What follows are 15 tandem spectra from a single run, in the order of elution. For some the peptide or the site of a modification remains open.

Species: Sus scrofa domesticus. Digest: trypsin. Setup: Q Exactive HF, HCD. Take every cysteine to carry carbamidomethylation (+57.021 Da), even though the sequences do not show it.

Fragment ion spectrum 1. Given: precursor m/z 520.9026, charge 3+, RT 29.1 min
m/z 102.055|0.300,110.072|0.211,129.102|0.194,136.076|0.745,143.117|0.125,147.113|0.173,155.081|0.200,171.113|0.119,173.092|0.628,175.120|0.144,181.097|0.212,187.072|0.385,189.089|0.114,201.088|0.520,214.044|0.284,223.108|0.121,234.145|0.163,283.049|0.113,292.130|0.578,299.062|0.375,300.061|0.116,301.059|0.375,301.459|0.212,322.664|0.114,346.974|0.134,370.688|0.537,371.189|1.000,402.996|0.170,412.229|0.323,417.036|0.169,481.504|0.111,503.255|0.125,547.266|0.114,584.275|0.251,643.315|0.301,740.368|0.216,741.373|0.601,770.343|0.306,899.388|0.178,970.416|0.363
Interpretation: AEYQVAEGEGDAGHK (confidence 0.99)
Fragment matches:
m/z 102.055|0.300 = imm(E),110.072|0.211 = imm(H),129.102|0.194 = y1-H2O,136.076|0.745 = imm(Y),143.117|0.125 = ?,147.113|0.173 = y1,155.081|0.200 = ?,171.113|0.119 = ?,173.092|0.628 = a2,175.120|0.144 = ?,181.097|0.212 = ?,187.072|0.385 = ?,189.089|0.114 = ?,201.088|0.520 = b2,214.044|0.284 = ?,223.108|0.121 = ?,234.145|0.163 = ?,283.049|0.113 = ?,292.130|0.578 = ?,299.062|0.375 = ?,300.061|0.116 = ?,301.059|0.375 = ?,301.459|0.212 = ?,322.664|0.114 = ?,346.974|0.134 = ?,370.688|0.537 = ?,371.189|1.000 = ?,402.996|0.170 = ?,412.229|0.323 = y4,417.036|0.169 = ?,481.504|0.111 = ?,503.255|0.125 = ?,547.266|0.114 = ?,584.275|0.251 = y6,643.315|0.301 = ?,740.368|0.216 = ?,741.373|0.601 = ?,770.343|0.306 = y8,899.388|0.178 = y9,970.416|0.363 = y10

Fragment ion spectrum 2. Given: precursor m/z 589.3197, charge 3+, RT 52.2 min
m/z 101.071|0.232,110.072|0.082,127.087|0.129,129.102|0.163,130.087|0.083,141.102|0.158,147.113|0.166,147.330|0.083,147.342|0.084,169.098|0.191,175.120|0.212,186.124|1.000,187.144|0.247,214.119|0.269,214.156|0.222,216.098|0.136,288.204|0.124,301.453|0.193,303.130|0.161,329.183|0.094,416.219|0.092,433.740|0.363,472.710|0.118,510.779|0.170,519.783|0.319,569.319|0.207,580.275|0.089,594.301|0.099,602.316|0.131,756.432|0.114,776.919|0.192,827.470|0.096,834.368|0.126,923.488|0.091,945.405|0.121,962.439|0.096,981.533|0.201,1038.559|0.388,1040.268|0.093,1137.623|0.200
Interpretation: NVSSQIVGPGPKPEASAK (confidence 0.90)
Fragment matches:
m/z 101.071|0.232 = imm(Q),110.072|0.082 = ?,127.087|0.129 = ?,129.102|0.163 = y1-H2O,130.087|0.083 = y1-NH3,141.102|0.158 = ?,147.113|0.166 = y1,147.330|0.083 = ?,147.342|0.084 = ?,169.098|0.191 = ?,175.120|0.212 = ?,186.124|1.000 = a2,187.144|0.247 = ?,214.119|0.269 = b2,214.156|0.222 = ?,216.098|0.136 = internal SQ,288.204|0.124 = ?,301.453|0.193 = ?,303.130|0.161 = internal SSQ,329.183|0.094 = internal SQI,416.219|0.092 = ?,433.740|0.363 = y9-H2O^2+,472.710|0.118 = ?,510.779|0.170 = y11-H2O^2+,519.783|0.319 = y11^2+,569.319|0.207 = y12^2+,580.275|0.089 = ?,594.301|0.099 = ?,602.316|0.131 = y6,756.432|0.114 = ?,776.919|0.192 = y16^2+,827.470|0.096 = y8,834.368|0.126 = ?,923.488|0.091 = ?,945.405|0.121 = ?,962.439|0.096 = ?,981.533|0.201 = y10,1038.559|0.388 = y11,1040.268|0.093 = ?,1137.623|0.200 = y12

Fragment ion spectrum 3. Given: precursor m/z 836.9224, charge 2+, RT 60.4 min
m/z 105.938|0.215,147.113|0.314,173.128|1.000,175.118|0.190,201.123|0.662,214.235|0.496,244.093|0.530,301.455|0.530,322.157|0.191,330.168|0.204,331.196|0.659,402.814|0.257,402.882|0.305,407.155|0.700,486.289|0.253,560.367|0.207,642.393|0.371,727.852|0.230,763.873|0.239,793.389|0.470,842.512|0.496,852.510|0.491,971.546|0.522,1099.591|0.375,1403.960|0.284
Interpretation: SLEEDQETVRPLEK (confidence 0.50); else SIEEDQETVRPLEK (confidence 0.50)
These differ only by I and L, which have the same mass.
Fragment matches under the best match:
m/z 105.938|0.215 = ?,147.113|0.314 = y1,173.128|1.000 = a2,175.118|0.190 = ?,201.123|0.662 = b2,214.235|0.496 = ?,244.093|0.530 = internal DQ,301.455|0.530 = ?,322.157|0.191 = ?,330.168|0.204 = b3,331.196|0.659 = ?,402.814|0.257 = ?,402.882|0.305 = ?,407.155|0.700 = ?,486.289|0.253 = y4,560.367|0.207 = ?,642.393|0.371 = y5,727.852|0.230 = y12-H2O^2+,763.873|0.239 = b13^2+,793.389|0.470 = ?,842.512|0.496 = y7,852.510|0.491 = ?,971.546|0.522 = y8,1099.591|0.375 = y9,1403.960|0.284 = ?

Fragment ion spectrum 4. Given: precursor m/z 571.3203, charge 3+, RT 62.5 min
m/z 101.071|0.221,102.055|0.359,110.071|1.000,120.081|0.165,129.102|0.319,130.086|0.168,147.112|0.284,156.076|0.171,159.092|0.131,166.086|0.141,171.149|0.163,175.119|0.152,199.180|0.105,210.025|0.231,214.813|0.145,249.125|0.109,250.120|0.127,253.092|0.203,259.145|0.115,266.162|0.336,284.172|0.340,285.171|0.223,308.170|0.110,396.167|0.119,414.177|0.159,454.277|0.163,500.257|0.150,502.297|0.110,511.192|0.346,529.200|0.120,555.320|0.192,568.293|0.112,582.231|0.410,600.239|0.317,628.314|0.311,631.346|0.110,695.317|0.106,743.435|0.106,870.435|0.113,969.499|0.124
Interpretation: RQSQQLEVLQQQVK (confidence 0.99)
Fragment matches:
m/z 101.071|0.221 = imm(Q),102.055|0.359 = imm(E),110.071|1.000 = ?,120.081|0.165 = ?,129.102|0.319 = y1-H2O,130.086|0.168 = y1-NH3,147.112|0.284 = y1,156.076|0.171 = ?,159.092|0.131 = ?,166.086|0.141 = ?,171.149|0.163 = ?,175.119|0.152 = ?,199.180|0.105 = ?,210.025|0.231 = ?,214.813|0.145 = ?,249.125|0.109 = ?,250.120|0.127 = ?,253.092|0.203 = ?,259.145|0.115 = ?,266.162|0.336 = ?,284.172|0.340 = ?,285.171|0.223 = b2,308.170|0.110 = ?,396.167|0.119 = ?,414.177|0.159 = ?,454.277|0.163 = ?,500.257|0.150 = b4,502.297|0.110 = y4,511.192|0.346 = ?,529.200|0.120 = ?,555.320|0.192 = ?,568.293|0.112 = ?,582.231|0.410 = ?,600.239|0.317 = ?,628.314|0.311 = b5,631.346|0.110 = ?,695.317|0.106 = ?,743.435|0.106 = y6,870.435|0.113 = b7,969.499|0.124 = b8

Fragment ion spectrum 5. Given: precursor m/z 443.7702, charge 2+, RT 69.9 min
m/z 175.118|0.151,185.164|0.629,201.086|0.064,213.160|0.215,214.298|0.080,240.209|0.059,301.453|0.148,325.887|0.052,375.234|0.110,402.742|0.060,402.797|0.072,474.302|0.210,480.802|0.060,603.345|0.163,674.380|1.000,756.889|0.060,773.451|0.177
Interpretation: LVAEVSLR (confidence 0.99)
Fragment matches:
m/z 175.118|0.151 = y1,185.164|0.629 = a2,201.086|0.064 = internal AE,213.160|0.215 = b2,214.298|0.080 = ?,240.209|0.059 = ?,301.453|0.148 = ?,325.887|0.052 = ?,375.234|0.110 = y3,402.742|0.060 = ?,402.797|0.072 = ?,474.302|0.210 = y4,480.802|0.060 = ?,603.345|0.163 = y5,674.380|1.000 = y6,756.889|0.060 = ?,773.451|0.177 = y7

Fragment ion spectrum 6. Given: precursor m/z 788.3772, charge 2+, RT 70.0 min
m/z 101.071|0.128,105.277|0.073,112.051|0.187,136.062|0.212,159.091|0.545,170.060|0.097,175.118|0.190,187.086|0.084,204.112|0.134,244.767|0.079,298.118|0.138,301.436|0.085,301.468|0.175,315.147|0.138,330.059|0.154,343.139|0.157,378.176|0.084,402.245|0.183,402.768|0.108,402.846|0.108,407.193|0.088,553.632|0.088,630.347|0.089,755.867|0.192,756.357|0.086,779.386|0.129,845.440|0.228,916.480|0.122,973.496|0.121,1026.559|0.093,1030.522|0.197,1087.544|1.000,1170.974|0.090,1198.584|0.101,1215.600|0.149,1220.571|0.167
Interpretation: SSWQGGGASQEVGGLR (confidence 0.99)
Fragment matches:
m/z 101.071|0.128 = imm(Q),105.277|0.073 = ?,112.051|0.187 = ?,136.062|0.212 = ?,159.091|0.545 = imm(W),170.060|0.097 = ?,175.118|0.190 = y1,187.086|0.084 = ?,204.112|0.134 = ?,244.767|0.079 = ?,298.118|0.138 = ?,301.436|0.085 = ?,301.468|0.175 = ?,315.147|0.138 = ?,330.059|0.154 = ?,343.139|0.157 = b3-H2O,378.176|0.084 = ?,402.245|0.183 = y4,402.768|0.108 = ?,402.846|0.108 = ?,407.193|0.088 = ?,553.632|0.088 = ?,630.347|0.089 = y6,755.867|0.192 = ?,756.357|0.086 = ?,779.386|0.129 = ?,845.440|0.228 = y8,916.480|0.122 = y9,973.496|0.121 = y10,1026.559|0.093 = ?,1030.522|0.197 = y11,1087.544|1.000 = y12,1170.974|0.090 = ?,1198.584|0.101 = y13-NH3,1215.600|0.149 = y13,1220.571|0.167 = ?

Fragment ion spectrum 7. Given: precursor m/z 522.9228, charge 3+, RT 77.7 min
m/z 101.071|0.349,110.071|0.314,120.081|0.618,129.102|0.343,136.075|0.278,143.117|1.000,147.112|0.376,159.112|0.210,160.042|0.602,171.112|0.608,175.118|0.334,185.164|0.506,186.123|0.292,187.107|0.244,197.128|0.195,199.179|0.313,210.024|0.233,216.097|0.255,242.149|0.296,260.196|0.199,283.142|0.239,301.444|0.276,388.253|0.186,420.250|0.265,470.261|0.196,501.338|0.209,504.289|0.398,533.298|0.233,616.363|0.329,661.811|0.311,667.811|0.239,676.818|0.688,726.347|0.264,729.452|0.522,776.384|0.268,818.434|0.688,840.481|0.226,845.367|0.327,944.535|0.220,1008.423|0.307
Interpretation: GIVAAFYSDASHSNK (confidence 0.90)
Fragment matches:
m/z 101.071|0.349 = ?,110.071|0.314 = imm(H),120.081|0.618 = imm(F),129.102|0.343 = y1-H2O,136.075|0.278 = imm(Y),143.117|1.000 = a2,147.112|0.376 = y1,159.112|0.210 = ?,160.042|0.602 = ?,171.112|0.608 = b2,175.118|0.334 = ?,185.164|0.506 = ?,186.123|0.292 = ?,187.107|0.244 = ?,197.128|0.195 = ?,199.179|0.313 = ?,210.024|0.233 = ?,216.097|0.255 = ?,242.149|0.296 = internal VAA,260.196|0.199 = ?,283.142|0.239 = ?,301.444|0.276 = ?,388.253|0.186 = ?,420.250|0.265 = ?,470.261|0.196 = ?,501.338|0.209 = ?,504.289|0.398 = ?,533.298|0.233 = ?,616.363|0.329 = ?,661.811|0.311 = ?,667.811|0.239 = ?,676.818|0.688 = ?,726.347|0.264 = ?,729.452|0.522 = ?,776.384|0.268 = ?,818.434|0.688 = ?,840.481|0.226 = ?,845.367|0.327 = y8,944.535|0.220 = ?,1008.423|0.307 = y9
Probably co-isolated: VSQLDIQIK (2+), giving 187.107 is b2, 260.196 is y2, 388.253 is y3, 501.338 is y4, 616.363 is y5, 729.452 is y6, 944.535 is y8

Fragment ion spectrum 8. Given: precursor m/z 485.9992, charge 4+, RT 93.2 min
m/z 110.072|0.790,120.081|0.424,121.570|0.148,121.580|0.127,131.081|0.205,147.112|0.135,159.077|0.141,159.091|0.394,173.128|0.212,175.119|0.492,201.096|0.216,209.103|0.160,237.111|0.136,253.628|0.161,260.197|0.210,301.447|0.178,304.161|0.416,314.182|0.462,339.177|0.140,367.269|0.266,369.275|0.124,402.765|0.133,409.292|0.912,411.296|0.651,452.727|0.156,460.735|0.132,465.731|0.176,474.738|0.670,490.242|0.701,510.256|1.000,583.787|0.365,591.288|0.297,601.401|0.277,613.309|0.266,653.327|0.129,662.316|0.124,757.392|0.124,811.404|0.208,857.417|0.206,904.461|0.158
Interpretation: SAAHFVPTHAFLATWER (confidence 0.99)
Fragment matches:
m/z 110.072|0.790 = imm(H),120.081|0.424 = imm(F),121.570|0.148 = ?,121.580|0.127 = ?,131.081|0.205 = a2,147.112|0.135 = ?,159.077|0.141 = b2,159.091|0.394 = imm(W),173.128|0.212 = ?,175.119|0.492 = y1,201.096|0.216 = ?,209.103|0.160 = internal AH,237.111|0.136 = y3-NH3^2+,253.628|0.161 = ?,260.197|0.210 = ?,301.447|0.178 = ?,304.161|0.416 = y2,314.182|0.462 = ?,339.177|0.140 = ?,367.269|0.266 = ?,369.275|0.124 = ?,402.765|0.133 = ?,409.292|0.912 = ?,411.296|0.651 = ?,452.727|0.156 = ?,460.735|0.132 = ?,465.731|0.176 = b9-H2O^2+,474.738|0.670 = b9^2+,490.242|0.701 = y3,510.256|1.000 = b10^2+,583.787|0.365 = b11^2+,591.288|0.297 = y4,601.401|0.277 = ?,613.309|0.266 = b6,653.327|0.129 = ?,662.316|0.124 = y5,757.392|0.124 = y6-H2O,811.404|0.208 = b8,857.417|0.206 = ?,904.461|0.158 = y7-H2O

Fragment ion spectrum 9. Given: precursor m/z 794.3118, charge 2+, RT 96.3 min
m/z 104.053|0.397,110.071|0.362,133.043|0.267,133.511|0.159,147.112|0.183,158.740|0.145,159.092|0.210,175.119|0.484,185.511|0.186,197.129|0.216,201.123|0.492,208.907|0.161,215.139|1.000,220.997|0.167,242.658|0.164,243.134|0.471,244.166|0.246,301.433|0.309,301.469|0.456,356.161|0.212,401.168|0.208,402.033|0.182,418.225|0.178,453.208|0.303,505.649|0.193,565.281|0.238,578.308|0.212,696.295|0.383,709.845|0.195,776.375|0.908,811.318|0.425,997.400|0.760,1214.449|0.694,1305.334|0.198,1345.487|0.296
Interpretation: ELMGCWDQDYDR (confidence 0.99)
Fragment matches:
m/z 104.053|0.397 = imm(M),110.071|0.362 = ?,133.043|0.267 = imm(C(cam)),133.511|0.159 = ?,147.112|0.183 = ?,158.740|0.145 = ?,159.092|0.210 = imm(W),175.119|0.484 = y1,185.511|0.186 = ?,197.129|0.216 = ?,201.123|0.492 = ?,208.907|0.161 = ?,215.139|1.000 = a2,220.997|0.167 = ?,242.658|0.164 = ?,243.134|0.471 = b2,244.166|0.246 = ?,301.433|0.309 = ?,301.469|0.456 = ?,356.161|0.212 = b3-H2O,401.168|0.208 = ?,402.033|0.182 = ?,418.225|0.178 = ?,453.208|0.303 = y3,505.649|0.193 = ?,565.281|0.238 = ?,578.308|0.212 = ?,696.295|0.383 = y5,709.845|0.195 = ?,776.375|0.908 = ?,811.318|0.425 = y6,997.400|0.760 = y7,1214.449|0.694 = y9,1305.334|0.198 = ?,1345.487|0.296 = y10

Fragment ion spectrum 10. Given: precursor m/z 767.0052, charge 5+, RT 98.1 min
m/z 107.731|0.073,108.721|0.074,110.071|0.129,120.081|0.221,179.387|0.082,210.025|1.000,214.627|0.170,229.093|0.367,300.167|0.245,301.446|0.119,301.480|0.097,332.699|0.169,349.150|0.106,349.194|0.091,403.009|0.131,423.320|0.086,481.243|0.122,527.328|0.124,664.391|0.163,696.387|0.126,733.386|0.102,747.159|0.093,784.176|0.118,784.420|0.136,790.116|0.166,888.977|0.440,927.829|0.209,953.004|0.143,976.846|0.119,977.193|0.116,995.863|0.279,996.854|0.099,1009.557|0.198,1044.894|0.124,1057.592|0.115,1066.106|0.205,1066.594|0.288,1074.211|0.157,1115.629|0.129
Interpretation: GGNVGINSFGFGGSNVHVILQPNSRPAPPPAQHAALPR (confidence 0.90)
Fragment matches:
m/z 107.731|0.073 = ?,108.721|0.074 = ?,110.071|0.129 = imm(H),120.081|0.221 = imm(F),179.387|0.082 = ?,210.025|1.000 = ?,214.627|0.170 = ?,229.093|0.367 = b3,300.167|0.245 = ?,301.446|0.119 = ?,301.480|0.097 = ?,332.699|0.169 = y6^2+,349.150|0.106 = internal NSF,349.194|0.091 = ?,403.009|0.131 = ?,423.320|0.086 = ?,481.243|0.122 = b6-NH3,527.328|0.124 = y5,664.391|0.163 = y6,696.387|0.126 = ?,733.386|0.102 = ?,747.159|0.093 = ?,784.176|0.118 = ?,784.420|0.136 = ?,790.116|0.166 = ?,888.977|0.440 = y17^2+,927.829|0.209 = y27^3+,953.004|0.143 = y18^2+,976.846|0.119 = y28^3+,977.193|0.116 = ?,995.863|0.279 = y29^3+,996.854|0.099 = ?,1009.557|0.198 = y19^2+,1044.894|0.124 = y30^3+,1057.592|0.115 = y10,1066.106|0.205 = y20^2+,1066.594|0.288 = ?,1074.211|0.157 = ?,1115.629|0.129 = y21^2+

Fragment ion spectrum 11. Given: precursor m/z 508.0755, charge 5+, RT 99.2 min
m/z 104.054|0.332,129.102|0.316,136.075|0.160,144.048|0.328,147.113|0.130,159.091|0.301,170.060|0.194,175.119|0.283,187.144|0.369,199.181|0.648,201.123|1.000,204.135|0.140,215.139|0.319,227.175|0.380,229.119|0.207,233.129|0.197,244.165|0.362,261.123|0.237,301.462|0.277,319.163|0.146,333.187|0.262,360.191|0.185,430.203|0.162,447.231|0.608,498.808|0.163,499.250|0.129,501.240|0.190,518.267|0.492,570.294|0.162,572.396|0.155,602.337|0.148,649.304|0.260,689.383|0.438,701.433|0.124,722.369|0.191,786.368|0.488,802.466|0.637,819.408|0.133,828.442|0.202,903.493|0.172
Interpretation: LLTPGFHHDVLKPYVAVMANSAR (confidence 0.90)
Fragment matches:
m/z 104.054|0.332 = imm(M),129.102|0.316 = ?,136.075|0.160 = imm(Y),144.048|0.328 = ?,147.113|0.130 = ?,159.091|0.301 = ?,170.060|0.194 = ?,175.119|0.283 = y1,187.144|0.369 = ?,199.181|0.648 = a2,201.123|1.000 = ?,204.135|0.140 = ?,215.139|0.319 = ?,227.175|0.380 = b2,229.119|0.207 = ?,233.129|0.197 = ?,244.165|0.362 = ?,261.123|0.237 = ?,301.462|0.277 = ?,319.163|0.146 = ?,333.187|0.262 = y3,360.191|0.185 = internal PYV,430.203|0.162 = y4-NH3,447.231|0.608 = y4,498.808|0.163 = ?,499.250|0.129 = ?,501.240|0.190 = y5-NH3,518.267|0.492 = y5,570.294|0.162 = ?,572.396|0.155 = ?,602.337|0.148 = ?,649.304|0.260 = y6,689.383|0.438 = ?,701.433|0.124 = ?,722.369|0.191 = ?,786.368|0.488 = ?,802.466|0.637 = ?,819.408|0.133 = y8,828.442|0.202 = ?,903.493|0.172 = ?

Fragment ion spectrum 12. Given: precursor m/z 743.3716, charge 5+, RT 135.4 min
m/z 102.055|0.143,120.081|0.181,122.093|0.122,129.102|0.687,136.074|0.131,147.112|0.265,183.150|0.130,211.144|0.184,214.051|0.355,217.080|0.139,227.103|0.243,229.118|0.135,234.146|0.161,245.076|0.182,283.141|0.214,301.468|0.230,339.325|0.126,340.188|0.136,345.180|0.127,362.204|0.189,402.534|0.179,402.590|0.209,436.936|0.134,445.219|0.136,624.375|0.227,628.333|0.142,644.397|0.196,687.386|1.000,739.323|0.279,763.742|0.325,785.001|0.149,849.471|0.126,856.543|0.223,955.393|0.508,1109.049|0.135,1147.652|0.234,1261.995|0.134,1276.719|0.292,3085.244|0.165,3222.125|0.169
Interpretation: DGKPLLPEAEEKPKPLSESELIDELSEDFDQSK (confidence 0.60); else none of these (confidence 0.40)
Fragment matches:
m/z 102.055|0.143 = imm(E),120.081|0.181 = imm(F),122.093|0.122 = ?,129.102|0.687 = y1-H2O,136.074|0.131 = ?,147.112|0.265 = y1,183.150|0.130 = ?,211.144|0.184 = ?,214.051|0.355 = ?,217.080|0.139 = ?,227.103|0.243 = ?,229.118|0.135 = ?,234.146|0.161 = y2,245.076|0.182 = ?,283.141|0.214 = b3-H2O,301.468|0.230 = ?,339.325|0.126 = ?,340.188|0.136 = internal LPE,345.180|0.127 = y3-NH3,362.204|0.189 = y3,402.534|0.179 = ?,402.590|0.209 = ?,436.936|0.134 = ?,445.219|0.136 = ?,624.375|0.227 = b6,628.333|0.142 = ?,644.397|0.196 = ?,687.386|1.000 = ?,739.323|0.279 = y6,763.742|0.325 = ?,785.001|0.149 = ?,849.471|0.126 = ?,856.543|0.223 = ?,955.393|0.508 = y8,1109.049|0.135 = ?,1147.652|0.234 = ?,1261.995|0.134 = ?,1276.719|0.292 = ?,3085.244|0.165 = ?,3222.125|0.169 = ?

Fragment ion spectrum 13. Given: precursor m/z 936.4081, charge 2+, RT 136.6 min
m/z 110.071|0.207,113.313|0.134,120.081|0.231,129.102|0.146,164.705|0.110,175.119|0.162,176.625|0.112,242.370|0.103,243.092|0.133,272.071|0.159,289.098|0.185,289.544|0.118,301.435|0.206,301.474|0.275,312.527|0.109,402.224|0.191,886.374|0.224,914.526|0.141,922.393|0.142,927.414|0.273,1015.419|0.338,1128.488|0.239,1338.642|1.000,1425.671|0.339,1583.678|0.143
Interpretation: QCSASPLLEACAFMMR (confidence 0.90)
Fragment matches:
m/z 110.071|0.207 = ?,113.313|0.134 = ?,120.081|0.231 = imm(F),129.102|0.146 = ?,164.705|0.110 = ?,175.119|0.162 = y1,176.625|0.112 = ?,242.370|0.103 = ?,243.092|0.133 = ?,272.071|0.159 = b2-NH3,289.098|0.185 = b2,289.544|0.118 = ?,301.435|0.206 = ?,301.474|0.275 = ?,312.527|0.109 = ?,402.224|0.191 = ?,886.374|0.224 = y7,914.526|0.141 = ?,922.393|0.142 = ?,927.414|0.273 = p-H2O^2+,1015.419|0.338 = y8,1128.488|0.239 = ?,1338.642|1.000 = y11,1425.671|0.339 = y12,1583.678|0.143 = ?

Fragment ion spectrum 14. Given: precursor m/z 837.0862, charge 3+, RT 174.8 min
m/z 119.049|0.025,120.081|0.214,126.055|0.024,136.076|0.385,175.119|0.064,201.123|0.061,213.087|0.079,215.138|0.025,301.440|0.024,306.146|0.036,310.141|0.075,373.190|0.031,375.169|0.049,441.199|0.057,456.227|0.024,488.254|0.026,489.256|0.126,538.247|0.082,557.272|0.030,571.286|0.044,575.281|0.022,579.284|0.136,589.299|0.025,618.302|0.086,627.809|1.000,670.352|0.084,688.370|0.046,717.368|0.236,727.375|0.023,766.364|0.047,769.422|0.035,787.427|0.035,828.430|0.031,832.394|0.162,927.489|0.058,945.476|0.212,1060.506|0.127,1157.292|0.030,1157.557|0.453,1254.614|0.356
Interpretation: VTLTCLVTGFYPPDIDVEWQR (confidence 0.99)
Fragment matches:
m/z 119.049|0.025 = ?,120.081|0.214 = imm(F),126.055|0.024 = ?,136.076|0.385 = imm(Y),175.119|0.064 = y1,201.123|0.061 = b2,213.087|0.079 = internal PD,215.138|0.025 = internal TL,301.440|0.024 = ?,306.146|0.036 = internal TGF,310.141|0.075 = internal PPD,373.190|0.031 = internal CLV,375.169|0.049 = internal LTC,441.199|0.057 = internal PDID,456.227|0.024 = ?,488.254|0.026 = internal LTCL,489.256|0.126 = y3,538.247|0.082 = internal PPDID,557.272|0.030 = b5-H2O,571.286|0.044 = ?,575.281|0.022 = b5,579.284|0.136 = y9^2+,589.299|0.025 = ?,618.302|0.086 = y4,627.809|1.000 = y10^2+,670.352|0.084 = ?,688.370|0.046 = b6,717.368|0.236 = y5,727.375|0.023 = ?,766.364|0.047 = ?,769.422|0.035 = b7-H2O,787.427|0.035 = ?,828.430|0.031 = ?,832.394|0.162 = y6,927.489|0.058 = b9-H2O,945.476|0.212 = y7,1060.506|0.127 = y8,1157.292|0.030 = ?,1157.557|0.453 = y9,1254.614|0.356 = y10

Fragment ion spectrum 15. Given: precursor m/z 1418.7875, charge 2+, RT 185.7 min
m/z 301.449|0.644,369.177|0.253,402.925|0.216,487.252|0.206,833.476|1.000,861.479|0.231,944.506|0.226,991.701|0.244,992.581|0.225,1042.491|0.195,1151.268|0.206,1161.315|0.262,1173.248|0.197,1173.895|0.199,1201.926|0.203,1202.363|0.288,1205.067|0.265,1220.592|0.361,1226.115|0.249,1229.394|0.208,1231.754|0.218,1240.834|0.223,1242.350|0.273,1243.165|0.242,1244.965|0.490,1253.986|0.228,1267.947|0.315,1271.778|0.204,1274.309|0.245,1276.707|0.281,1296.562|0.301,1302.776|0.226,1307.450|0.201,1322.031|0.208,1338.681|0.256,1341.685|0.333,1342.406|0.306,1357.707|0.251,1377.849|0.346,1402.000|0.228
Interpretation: ALGGVGPVDLLVNNAAVALMQPFLEVTK (confidence 0.60); else none of these (confidence 0.40)
Fragment matches:
m/z 301.449|0.644 = ?,369.177|0.253 = ?,402.925|0.216 = ?,487.252|0.206 = ?,833.476|1.000 = y7,861.479|0.231 = b10-H2O,944.506|0.226 = y8-NH3,991.701|0.244 = ?,992.581|0.225 = b11,1042.491|0.195 = ?,1151.268|0.206 = ?,1161.315|0.262 = ?,1173.248|0.197 = ?,1173.895|0.199 = ?,1201.926|0.203 = ?,1202.363|0.288 = ?,1205.067|0.265 = ?,1220.592|0.361 = ?,1226.115|0.249 = ?,1229.394|0.208 = ?,1231.754|0.218 = ?,1240.834|0.223 = ?,1242.350|0.273 = ?,1243.165|0.242 = ?,1244.965|0.490 = ?,1253.986|0.228 = ?,1267.947|0.315 = ?,1271.778|0.204 = ?,1274.309|0.245 = ?,1276.707|0.281 = y11,1296.562|0.301 = ?,1302.776|0.226 = ?,1307.450|0.201 = ?,1322.031|0.208 = ?,1338.681|0.256 = ?,1341.685|0.333 = ?,1342.406|0.306 = ?,1357.707|0.251 = ?,1377.849|0.346 = ?,1402.000|0.228 = ?